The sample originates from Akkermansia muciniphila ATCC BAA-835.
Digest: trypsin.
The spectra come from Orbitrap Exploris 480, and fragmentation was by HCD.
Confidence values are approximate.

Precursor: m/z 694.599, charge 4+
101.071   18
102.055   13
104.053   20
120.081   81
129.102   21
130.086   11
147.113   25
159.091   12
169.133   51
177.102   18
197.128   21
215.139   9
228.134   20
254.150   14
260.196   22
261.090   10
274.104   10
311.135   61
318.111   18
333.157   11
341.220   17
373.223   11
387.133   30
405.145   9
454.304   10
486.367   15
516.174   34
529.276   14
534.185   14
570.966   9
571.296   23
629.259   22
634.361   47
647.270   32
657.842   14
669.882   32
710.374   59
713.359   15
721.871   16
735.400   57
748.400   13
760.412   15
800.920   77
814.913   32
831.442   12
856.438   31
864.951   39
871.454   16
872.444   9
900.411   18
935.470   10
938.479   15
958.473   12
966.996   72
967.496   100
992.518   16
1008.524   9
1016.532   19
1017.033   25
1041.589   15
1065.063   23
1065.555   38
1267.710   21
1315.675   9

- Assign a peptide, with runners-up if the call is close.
  ESGMELPVGFQMMAPHFREDLLLK - confident

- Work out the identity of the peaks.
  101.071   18 Imm-Q
102.055   13 a1
104.053   20 Imm-M
120.081   81 Imm-F
129.102   21 y1-H2O
130.086   11 y1-NH3
147.113   25 y1
159.091   12 ?
169.133   51 int PV-CO
177.102   18 ?
197.128   21 int PV
215.139   9 ?
228.134   20 ?
254.150   14 int PVG
260.196   22 y2
261.090   10 int ME
274.104   10 b3
311.135   61 ?
318.111   18 int GME
333.157   11 int GFQ
341.220   17 ?
373.223   11 ?
387.133   30 b4-H2O
405.145   9 b4
454.304   10 ?
486.367   15 y4
516.174   34 b5-H2O
529.276   14 int PVGFQ
534.185   14 b5
570.966   9 ?
571.296   23 ?
629.259   22 b6-H2O
634.361   47 y10++
647.270   32 b6
657.842   14 ?
669.882   32 y11++
710.374   59 y18+++
713.359   15 ?
721.871   16 ?
735.400   57 y12++
748.400   13 ?
760.412   15 ?
800.920   77 y13++
814.913   32 ?
831.442   12 ?
856.438   31 y14-NH3++
864.951   39 y14++
871.454   16 ?
872.444   9 ?
900.411   18 b9
935.470   10 ?
938.479   15 y15++
958.473   12 y16-NH3++
966.996   72 y16++
967.496   100 y16++ isotope
992.518   16 ?
1008.524   9 ?
1016.532   19 y17++
1017.033   25 y17++ isotope
1041.589   15 ?
1065.063   23 y18++
1065.555   38 ?
1267.710   21 y10
1315.675   9 ?
Probably co-isolated: AGVLLWQGESPLAWVDGKR/3 at m/z 694.71, with 228.134: b3; 341.220: b4; 454.304: b5; 760.412: y6; 831.442: y7; 1041.589: y9